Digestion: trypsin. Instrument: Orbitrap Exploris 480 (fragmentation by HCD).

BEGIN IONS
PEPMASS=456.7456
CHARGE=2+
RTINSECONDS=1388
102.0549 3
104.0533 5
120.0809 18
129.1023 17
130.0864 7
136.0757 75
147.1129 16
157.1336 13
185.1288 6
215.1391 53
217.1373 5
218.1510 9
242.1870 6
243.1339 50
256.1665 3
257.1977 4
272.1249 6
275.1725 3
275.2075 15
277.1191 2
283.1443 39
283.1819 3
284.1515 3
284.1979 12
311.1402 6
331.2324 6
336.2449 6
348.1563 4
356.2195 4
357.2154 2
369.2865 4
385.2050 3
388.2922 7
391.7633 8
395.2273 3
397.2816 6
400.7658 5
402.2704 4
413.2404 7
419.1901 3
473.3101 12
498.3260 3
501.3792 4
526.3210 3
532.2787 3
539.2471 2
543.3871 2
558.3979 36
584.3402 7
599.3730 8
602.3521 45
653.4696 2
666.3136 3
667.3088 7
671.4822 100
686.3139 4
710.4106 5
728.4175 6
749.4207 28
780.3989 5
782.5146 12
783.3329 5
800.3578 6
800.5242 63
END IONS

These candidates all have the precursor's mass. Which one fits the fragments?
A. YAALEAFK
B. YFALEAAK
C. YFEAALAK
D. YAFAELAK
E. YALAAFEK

Best fit: C

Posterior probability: 99%
Peaks accounted for: 147.11: y1, 218.15: y2, 331.23: y3, 402.27: y4, 473.31: y5, 602.35: y6, 749.42: y7, 311.14: b2, 129.10: y1-H2O, 130.09: y1-NH3, 584.34: y6-H2O, 283.14: a2, 256.17: AAL internal, 272.12: EAA internal, 348.16: FEA internal, 419.19: FEAA internal, 102.05: immonium E, 120.08: immonium F, 136.08: immonium Y